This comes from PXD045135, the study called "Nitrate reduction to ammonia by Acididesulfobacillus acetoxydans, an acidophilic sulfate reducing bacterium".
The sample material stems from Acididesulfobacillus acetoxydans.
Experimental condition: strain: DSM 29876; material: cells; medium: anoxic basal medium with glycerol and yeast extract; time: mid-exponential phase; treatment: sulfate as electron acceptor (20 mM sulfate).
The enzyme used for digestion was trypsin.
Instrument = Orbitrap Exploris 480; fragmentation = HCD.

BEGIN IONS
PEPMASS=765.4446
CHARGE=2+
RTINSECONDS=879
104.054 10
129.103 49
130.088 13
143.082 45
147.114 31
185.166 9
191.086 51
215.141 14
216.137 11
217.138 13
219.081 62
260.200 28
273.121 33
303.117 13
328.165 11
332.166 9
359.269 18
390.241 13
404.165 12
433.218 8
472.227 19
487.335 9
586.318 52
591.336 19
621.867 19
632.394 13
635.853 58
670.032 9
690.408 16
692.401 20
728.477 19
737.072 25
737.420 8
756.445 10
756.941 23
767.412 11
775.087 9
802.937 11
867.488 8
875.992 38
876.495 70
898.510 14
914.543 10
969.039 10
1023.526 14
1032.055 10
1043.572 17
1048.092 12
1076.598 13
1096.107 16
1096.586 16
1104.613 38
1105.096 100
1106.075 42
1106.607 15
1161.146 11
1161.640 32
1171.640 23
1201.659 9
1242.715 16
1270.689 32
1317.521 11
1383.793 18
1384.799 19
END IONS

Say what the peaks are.
* 635.853 = b11++
* 586.318 = b10++
* 129.103 = y1-H2O
* 1270.689 = b11
* 147.114 = y1
* 260.200 = y2
* 756.941 = prec-NH3++
* 1171.640 = b10
* 692.401 = b12++
* 1384.799 = b12 M+1
* 1383.793 = b12
* 359.269 = y3
* 1043.572 = b9
* 1242.715 = a11
* 898.510 = y8
* 130.088 = y1-NH3
* 632.394 = b5
* 216.137 = b2
* 756.445 = prec-H2O++
* 914.543 = b8
* 487.335 = y4
* 1201.659 = y10

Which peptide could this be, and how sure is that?
SKLFRPANEQVLK
Match confidence: 98%

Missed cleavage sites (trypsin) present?
Missed cleavage count: 1; located after K2.

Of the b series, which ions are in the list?
b2, b5, b8, b9, b10, b11 and b12.